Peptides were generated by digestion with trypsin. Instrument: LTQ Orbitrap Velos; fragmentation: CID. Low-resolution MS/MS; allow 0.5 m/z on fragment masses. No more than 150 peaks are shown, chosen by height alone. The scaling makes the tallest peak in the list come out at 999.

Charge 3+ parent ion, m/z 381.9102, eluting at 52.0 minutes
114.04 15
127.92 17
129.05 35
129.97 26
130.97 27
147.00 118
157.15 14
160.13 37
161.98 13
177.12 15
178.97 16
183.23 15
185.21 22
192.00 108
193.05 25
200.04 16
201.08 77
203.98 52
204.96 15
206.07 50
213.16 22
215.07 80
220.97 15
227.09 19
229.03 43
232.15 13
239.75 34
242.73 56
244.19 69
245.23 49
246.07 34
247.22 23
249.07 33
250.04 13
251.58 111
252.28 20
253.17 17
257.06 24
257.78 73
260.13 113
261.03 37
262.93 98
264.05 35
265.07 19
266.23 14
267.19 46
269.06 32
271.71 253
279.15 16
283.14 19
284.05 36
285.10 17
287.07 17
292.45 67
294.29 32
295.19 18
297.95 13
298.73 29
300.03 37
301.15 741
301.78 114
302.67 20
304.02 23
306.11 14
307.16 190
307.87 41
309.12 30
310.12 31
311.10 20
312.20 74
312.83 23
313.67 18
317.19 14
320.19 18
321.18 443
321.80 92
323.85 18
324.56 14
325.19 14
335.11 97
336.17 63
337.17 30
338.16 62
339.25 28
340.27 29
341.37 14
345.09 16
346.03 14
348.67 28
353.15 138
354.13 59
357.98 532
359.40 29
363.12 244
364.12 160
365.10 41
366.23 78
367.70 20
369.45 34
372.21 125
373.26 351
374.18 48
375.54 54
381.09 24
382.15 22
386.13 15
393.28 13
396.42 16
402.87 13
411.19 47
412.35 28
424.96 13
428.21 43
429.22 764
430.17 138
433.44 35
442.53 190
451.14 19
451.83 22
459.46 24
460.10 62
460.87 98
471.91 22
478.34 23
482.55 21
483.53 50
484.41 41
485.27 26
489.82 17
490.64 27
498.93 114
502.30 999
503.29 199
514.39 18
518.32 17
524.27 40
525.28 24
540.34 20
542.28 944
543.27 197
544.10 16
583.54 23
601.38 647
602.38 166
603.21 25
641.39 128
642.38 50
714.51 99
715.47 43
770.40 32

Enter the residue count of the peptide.
A total of 10 residues.

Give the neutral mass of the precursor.
1142.709 Da. Working: subtract the proton mass 1.00728 from the m/z, then multiply by 3.

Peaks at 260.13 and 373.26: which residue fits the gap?
It works out to 113.13, which fits leucine or isoleucine (L/I) (residue mass 113.08).

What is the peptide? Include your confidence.
RMLSLLGILK (high)

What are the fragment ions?
147.00 y1, 260.13 y2, 301.15 b5++, 357.98 b6++, 372.21 y7++, 373.26 y3, 374.18 y3 M+1, 429.22 y8++, 601.38 b5, 602.38 b5 M+1